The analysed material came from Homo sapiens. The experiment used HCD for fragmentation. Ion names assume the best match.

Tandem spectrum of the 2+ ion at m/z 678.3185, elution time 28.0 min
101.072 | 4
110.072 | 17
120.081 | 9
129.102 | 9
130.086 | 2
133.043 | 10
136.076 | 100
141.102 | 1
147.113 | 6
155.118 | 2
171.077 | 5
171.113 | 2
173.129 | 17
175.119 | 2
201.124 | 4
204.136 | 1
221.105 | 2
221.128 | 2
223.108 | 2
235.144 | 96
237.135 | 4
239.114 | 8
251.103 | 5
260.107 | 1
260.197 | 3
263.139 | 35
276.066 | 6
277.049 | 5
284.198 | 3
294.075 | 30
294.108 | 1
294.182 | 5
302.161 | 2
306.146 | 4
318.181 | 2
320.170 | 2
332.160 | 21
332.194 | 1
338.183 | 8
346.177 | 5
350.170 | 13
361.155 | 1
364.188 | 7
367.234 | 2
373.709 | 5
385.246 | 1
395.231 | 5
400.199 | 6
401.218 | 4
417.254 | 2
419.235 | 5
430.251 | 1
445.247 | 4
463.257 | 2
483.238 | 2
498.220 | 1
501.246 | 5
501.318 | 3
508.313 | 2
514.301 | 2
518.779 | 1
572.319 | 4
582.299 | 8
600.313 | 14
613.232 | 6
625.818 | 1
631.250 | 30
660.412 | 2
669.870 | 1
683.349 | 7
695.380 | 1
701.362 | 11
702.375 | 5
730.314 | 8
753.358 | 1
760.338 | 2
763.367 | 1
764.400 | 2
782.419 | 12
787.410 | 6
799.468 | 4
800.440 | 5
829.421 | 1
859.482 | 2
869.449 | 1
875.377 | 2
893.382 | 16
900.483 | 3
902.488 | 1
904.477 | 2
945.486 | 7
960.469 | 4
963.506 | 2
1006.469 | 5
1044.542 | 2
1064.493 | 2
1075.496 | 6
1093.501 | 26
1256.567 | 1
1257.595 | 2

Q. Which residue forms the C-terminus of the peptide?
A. Aspartate [D].

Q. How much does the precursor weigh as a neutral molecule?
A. It is 1354.622 Da, since (m/z − 1.00728) × 2 gives that value.

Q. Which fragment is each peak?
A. 136.08: imm Y, 235.14: a(2), 263.14: b(2), 631.25: y(5), 294.08: y(2), 1093.50: y(9), 332.16: b(3)-H2O, 110.07: imm H, 173.13: internal-SI-CO, 893.38: y(7), 350.17: b(3), 133.04: imm C(cam), 730.31: y(6), 239.11: internal-HT, 338.18: internal-VHT, 364.19: internal-YSI, 945.49: b(8)-H2O, 613.23: y(5)-H2O, 276.07: y(2)-H2O, 400.20: internal-YVH, 1075.50: y(9)-H2O, 501.25: internal-YVHT, 251.10: internal-YS, 346.18: internal-YSI-H2O, 1006.47: y(8), 201.12: internal-SI, 445.25: b(4)-H2O, 237.14: internal-VH, 875.38: y(7)-H2O, 963.51: b(8), 223.11: internal-YS-CO, 320.17: internal-VHT-H2O, 1044.54: b(9)-H2O, 463.26: b(4), 221.11: internal-HT-H2O, 361.16: internal-TVC(cam), 1256.57: y(10), 260.11: internal-VC(cam)

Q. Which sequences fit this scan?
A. VYSIYVHTVC(cam)D 99%

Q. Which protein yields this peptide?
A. Caveolin-1 (CAV1, Q03135), residues 147 to 157.

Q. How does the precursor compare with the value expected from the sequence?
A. From the calculated m/z, 678.3186, an error of -0.2 ppm follows.

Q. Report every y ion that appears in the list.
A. y2, y5, y6, y7, y8, y9 and y10.